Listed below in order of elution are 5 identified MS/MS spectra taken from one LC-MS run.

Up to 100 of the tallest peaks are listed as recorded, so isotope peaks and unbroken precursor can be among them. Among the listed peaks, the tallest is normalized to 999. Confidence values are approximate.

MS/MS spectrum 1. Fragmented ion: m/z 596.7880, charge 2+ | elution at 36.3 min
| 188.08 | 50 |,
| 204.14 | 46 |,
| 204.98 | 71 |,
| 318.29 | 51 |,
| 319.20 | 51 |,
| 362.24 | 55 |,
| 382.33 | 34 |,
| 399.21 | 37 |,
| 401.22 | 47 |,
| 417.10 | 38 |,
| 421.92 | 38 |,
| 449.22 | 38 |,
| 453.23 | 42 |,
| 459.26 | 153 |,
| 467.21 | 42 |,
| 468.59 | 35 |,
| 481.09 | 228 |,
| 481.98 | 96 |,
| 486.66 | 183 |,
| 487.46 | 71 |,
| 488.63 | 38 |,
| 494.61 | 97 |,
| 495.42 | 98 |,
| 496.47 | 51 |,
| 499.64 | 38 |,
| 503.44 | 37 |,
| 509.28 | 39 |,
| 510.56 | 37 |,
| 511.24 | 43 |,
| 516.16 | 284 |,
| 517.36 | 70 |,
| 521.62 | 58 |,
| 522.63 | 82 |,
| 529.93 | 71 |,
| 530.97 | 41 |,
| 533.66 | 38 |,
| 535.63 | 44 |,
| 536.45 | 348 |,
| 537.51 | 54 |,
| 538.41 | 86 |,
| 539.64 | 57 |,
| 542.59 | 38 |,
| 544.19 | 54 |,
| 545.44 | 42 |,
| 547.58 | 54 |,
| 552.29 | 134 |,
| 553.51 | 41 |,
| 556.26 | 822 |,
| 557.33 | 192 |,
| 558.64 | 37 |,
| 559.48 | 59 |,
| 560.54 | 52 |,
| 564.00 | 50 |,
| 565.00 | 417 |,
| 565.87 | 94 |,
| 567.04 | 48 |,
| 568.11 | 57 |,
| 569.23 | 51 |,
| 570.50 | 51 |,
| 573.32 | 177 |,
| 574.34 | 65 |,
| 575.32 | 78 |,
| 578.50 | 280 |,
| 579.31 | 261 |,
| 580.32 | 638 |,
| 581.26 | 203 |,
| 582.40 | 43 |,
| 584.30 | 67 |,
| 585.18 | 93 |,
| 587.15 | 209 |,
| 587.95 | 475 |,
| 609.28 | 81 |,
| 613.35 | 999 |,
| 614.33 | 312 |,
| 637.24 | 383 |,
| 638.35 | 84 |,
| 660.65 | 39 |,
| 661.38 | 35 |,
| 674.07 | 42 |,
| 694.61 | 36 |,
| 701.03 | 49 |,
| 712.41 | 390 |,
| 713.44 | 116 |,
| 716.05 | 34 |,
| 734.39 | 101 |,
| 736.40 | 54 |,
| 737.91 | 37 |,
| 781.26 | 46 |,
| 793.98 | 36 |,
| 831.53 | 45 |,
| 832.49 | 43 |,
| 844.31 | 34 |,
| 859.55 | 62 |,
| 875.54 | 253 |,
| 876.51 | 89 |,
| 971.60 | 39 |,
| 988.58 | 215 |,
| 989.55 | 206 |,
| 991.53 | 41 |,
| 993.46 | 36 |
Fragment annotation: 204.14: y2; 204.98: b2; 318.29: b3; 362.24: y4; 453.23: a4; 459.26: y5; 481.09: b4; 481.98: b4 13C; 538.41: y6-18; 552.29: a5; 556.26: y6; 557.33: y6 13C; 580.32: b5; 581.26: b5 13C; 587.95: parent-18^2; 609.28: a6; 613.35: y7; 614.33: y7 13C; 637.24: b6; 638.35: b6 13C; 712.41: y8; 713.44: y8 13C; 734.39: b7; 831.53: b8; 875.54: y9; 876.51: y9 13C; 988.58: y10
Likeliest peptide: GM[Oxidation]LM[Dioxidation]VGPPGTGK - 0.90
Chemical formula: C49H85N13O17S2
Error: -1.1 ppm
Precursor neutral mass: 1191.561 Da
Order not fixed by the main ion series: G1-M2, G9-T10, G11-K12

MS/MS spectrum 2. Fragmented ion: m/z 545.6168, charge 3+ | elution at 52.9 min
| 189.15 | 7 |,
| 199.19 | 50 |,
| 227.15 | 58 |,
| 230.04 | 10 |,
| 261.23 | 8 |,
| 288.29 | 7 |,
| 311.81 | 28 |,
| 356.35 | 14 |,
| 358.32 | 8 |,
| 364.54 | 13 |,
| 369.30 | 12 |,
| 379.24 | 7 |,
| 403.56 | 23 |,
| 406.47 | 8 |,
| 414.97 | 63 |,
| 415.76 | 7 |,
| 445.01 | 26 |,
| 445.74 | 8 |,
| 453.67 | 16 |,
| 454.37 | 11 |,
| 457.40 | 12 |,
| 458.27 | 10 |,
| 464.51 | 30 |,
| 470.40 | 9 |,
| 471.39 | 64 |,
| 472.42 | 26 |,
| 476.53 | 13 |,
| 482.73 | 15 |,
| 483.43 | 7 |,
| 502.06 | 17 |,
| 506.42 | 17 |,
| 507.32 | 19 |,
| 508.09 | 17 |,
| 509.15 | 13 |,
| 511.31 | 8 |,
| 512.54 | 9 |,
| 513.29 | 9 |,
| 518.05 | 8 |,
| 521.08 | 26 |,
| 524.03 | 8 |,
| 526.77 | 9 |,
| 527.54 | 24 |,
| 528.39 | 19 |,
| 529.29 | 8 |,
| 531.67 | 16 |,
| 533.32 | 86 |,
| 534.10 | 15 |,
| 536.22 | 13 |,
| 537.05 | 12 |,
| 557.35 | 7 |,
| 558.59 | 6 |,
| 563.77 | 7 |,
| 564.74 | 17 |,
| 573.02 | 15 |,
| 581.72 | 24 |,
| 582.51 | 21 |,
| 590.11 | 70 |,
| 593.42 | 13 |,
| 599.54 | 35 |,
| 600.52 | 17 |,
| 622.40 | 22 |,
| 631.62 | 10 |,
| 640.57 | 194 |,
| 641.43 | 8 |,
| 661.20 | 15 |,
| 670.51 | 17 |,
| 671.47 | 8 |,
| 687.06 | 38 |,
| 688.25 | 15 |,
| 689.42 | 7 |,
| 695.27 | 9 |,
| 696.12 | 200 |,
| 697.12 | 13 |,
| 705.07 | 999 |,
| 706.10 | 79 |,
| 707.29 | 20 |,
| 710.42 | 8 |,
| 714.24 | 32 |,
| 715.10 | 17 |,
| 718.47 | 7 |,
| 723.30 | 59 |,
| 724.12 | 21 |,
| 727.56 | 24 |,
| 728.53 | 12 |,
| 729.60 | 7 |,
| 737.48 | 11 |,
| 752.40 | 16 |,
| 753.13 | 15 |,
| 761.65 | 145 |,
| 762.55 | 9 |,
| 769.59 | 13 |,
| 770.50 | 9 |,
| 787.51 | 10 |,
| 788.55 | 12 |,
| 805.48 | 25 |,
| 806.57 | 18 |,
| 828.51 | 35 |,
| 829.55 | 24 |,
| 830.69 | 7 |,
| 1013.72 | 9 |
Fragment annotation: 199.19: a2; 227.15: b2; 311.81: y5^2; 590.11: y10^2; 622.40: y5; 640.57: y11^2; 696.12: y12-18^2; 705.07: y12^2; 761.65: y13^2
Likeliest peptide: ILETVDNLN[Deamidated]DKGFR - 0.90; or ILETVDN[Deamidated]LNDKGFR - 0.10
Chemical formula: C71H115N19O25
Error: -1.6 ppm
Precursor neutral mass: 1633.829 Da
Order not fixed by the main ion series: V5-N9, D10-R14

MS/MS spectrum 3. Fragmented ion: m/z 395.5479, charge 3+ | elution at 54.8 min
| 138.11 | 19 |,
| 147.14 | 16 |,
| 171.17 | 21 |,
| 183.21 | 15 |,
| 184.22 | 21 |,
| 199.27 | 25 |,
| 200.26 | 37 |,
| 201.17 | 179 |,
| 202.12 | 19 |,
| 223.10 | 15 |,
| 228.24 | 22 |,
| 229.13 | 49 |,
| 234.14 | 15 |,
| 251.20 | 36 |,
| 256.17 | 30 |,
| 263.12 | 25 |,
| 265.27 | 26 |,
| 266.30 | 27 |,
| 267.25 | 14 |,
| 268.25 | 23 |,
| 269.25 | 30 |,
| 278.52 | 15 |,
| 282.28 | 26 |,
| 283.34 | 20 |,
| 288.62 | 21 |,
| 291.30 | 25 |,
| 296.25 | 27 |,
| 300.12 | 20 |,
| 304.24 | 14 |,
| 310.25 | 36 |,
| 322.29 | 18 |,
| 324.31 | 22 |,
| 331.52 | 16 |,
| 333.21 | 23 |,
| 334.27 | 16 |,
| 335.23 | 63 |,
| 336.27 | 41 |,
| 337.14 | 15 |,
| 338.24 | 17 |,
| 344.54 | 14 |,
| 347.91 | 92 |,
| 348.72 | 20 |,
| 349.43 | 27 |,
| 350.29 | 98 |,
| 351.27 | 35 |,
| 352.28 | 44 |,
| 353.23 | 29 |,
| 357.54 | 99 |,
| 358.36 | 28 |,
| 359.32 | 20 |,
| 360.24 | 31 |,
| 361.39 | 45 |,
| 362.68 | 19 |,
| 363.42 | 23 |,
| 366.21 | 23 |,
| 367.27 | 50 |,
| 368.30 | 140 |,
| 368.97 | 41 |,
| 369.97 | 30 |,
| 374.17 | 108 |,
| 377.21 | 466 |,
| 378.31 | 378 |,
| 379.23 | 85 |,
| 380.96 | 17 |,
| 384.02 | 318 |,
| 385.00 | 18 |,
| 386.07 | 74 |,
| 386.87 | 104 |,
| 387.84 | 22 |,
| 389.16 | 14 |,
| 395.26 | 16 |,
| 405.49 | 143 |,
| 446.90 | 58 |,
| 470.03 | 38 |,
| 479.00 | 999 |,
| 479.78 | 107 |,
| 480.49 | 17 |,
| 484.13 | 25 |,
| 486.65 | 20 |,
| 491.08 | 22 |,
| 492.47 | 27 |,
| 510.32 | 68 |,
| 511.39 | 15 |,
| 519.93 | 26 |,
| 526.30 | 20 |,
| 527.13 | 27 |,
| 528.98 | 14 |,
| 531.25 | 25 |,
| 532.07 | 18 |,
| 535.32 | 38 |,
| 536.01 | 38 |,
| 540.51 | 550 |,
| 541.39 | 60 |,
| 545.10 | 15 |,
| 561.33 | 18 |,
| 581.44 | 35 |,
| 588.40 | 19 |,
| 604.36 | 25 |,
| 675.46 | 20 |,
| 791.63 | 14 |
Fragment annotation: 201.17: a2; 229.13: b2; 347.91: y6^2; 357.54: y9^3; 405.49: y7^2; 479.00: y8^2; 510.32: y4; 511.39: y4 13C; 581.44: y5; 604.36: b5
Likeliest peptide: N[Deamidated]LM[Oxidation]DLAIIHK - 0.98
Chemical formula: C52H89N13O16S
Error: -4.4 ppm
Precursor neutral mass: 1183.622 Da
Order not fixed by the main ion series: I7-K10

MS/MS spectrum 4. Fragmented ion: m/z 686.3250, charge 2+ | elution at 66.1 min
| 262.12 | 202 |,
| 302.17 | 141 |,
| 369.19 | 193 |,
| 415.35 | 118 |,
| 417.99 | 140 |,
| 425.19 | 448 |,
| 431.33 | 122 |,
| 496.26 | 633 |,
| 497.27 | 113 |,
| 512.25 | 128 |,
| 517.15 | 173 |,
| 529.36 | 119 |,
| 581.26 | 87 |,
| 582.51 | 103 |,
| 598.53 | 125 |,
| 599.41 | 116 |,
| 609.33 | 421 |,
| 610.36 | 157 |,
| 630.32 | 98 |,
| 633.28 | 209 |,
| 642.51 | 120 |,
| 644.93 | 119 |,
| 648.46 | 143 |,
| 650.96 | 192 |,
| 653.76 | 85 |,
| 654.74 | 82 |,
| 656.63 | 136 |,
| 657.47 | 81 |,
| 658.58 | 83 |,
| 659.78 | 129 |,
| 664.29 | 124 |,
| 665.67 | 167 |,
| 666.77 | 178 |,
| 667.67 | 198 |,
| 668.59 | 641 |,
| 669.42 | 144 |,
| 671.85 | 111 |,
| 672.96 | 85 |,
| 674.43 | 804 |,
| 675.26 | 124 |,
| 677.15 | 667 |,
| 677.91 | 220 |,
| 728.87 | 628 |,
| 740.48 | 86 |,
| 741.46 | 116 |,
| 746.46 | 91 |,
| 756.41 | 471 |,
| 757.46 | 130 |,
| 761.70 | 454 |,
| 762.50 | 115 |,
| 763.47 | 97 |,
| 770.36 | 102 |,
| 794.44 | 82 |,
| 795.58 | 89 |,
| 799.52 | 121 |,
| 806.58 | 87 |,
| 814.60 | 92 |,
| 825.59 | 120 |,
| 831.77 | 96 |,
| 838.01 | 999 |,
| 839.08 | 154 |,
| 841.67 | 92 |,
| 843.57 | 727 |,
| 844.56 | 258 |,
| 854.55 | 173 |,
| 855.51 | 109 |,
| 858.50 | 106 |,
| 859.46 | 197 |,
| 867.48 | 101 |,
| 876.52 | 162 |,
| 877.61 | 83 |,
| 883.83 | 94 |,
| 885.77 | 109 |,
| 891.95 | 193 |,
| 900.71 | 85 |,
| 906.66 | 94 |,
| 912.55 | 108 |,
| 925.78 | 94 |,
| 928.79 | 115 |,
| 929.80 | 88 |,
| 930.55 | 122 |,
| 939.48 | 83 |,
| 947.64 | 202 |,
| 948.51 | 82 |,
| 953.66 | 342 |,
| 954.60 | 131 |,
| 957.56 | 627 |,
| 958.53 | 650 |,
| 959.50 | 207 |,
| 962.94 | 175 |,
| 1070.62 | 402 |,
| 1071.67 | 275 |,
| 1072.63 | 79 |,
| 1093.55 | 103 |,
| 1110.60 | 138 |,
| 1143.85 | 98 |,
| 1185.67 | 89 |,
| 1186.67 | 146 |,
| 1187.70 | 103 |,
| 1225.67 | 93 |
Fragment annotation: 262.12: y2; 302.17: b3; 425.19: y3; 496.26: y4; 497.27: y4 13C; 512.25: b5-17; 529.36: b5; 609.33: y5; 610.36: y5 13C; 650.96: y11^2; 677.15: parent-18^2; 756.41: y6; 757.46: y6 13C; 843.57: y7; 844.56: y7 13C; 876.52: b8; 877.61: b8 13C; 939.48: y8-18; 957.56: y8; 1070.62: y9; 1071.67: y9 13C; 1093.55: b10-17; 1110.60: b10; 1185.67: y10
Likeliest peptide: AN[Deamidated]DLNSFLAYDK - 0.95
Chemical formula: C61H90N14O22
Error: +0.0 ppm
Precursor neutral mass: 1370.635 Da
Order not fixed by the main ion series: D11-K12

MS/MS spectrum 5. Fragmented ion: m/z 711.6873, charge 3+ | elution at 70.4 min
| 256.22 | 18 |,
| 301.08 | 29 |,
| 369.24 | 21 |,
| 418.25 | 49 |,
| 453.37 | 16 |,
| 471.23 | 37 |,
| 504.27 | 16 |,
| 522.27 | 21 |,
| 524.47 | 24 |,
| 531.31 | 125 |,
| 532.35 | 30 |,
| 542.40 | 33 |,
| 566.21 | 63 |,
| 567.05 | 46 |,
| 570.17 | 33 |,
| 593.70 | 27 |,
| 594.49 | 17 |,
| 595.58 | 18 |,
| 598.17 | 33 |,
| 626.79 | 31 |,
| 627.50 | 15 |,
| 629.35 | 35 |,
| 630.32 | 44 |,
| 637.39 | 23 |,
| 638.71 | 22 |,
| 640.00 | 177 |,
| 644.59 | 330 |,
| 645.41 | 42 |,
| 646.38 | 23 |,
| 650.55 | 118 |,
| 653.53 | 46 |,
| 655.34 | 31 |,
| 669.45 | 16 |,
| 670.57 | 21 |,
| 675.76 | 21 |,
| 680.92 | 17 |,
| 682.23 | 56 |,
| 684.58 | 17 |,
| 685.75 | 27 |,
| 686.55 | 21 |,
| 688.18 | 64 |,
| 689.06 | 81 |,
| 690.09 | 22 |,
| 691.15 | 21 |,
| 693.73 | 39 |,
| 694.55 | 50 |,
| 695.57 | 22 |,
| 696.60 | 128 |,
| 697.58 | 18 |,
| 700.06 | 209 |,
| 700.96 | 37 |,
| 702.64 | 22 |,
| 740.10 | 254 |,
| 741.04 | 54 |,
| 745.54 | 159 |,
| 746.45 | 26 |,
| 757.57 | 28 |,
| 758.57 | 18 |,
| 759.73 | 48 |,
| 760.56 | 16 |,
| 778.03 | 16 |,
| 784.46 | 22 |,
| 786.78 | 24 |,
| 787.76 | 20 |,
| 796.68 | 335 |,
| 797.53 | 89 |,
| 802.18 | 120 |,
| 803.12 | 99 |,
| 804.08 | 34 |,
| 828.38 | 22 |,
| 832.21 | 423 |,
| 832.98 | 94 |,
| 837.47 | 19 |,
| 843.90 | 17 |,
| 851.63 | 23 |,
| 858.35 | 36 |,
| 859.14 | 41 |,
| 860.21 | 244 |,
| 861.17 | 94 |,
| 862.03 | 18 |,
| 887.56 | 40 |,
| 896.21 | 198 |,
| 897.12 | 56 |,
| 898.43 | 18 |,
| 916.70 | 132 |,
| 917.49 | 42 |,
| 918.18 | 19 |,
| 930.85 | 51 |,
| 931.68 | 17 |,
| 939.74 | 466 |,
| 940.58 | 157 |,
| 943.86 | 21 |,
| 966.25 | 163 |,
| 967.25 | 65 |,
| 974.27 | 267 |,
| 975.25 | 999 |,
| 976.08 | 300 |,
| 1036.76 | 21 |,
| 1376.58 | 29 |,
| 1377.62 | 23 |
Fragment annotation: 471.23: b5; 531.31: y14^3; 542.40: b6; 566.21: y10^2; 637.39: b7-18; 640.00: y11^2; 644.59: y18-18^3; 650.55: y18^3; 655.34: b7; 696.60: y12^2; 740.10: y13^2; 796.68: y14^2; 832.21: y15^2; 896.21: y16^2; 939.74: y17^2; 975.25: y18^2
Likeliest peptide: ALASQALSIFGDHQDVM[Dioxidation]AAR - 0.85
Chemical formula: C90H145N27O31S
Error: +3.8 ppm
Precursor neutral mass: 2132.040 Da
Order not fixed by the main ion series: A1-L2, G11-R20

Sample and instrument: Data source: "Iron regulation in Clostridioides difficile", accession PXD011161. The sample comes from Clostridioides difficile 050-P50-2011. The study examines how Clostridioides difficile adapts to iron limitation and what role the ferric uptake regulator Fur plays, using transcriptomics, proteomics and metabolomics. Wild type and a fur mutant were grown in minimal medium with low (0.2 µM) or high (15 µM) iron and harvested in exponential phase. Sample conditions: material: cells (cytoplasmic proteome); genotype: wild type; treatment: high iron; dose: 15 µM iron; time: exponential growth phase; medium: Clostridium difficile minimal medium (CDMM). The digest was prepared with trypsin. Which instrument and fragmentation? LTQ Orbitrap Elite and CID. Low-resolution MS/MS; allow 0.5 m/z on fragment masses.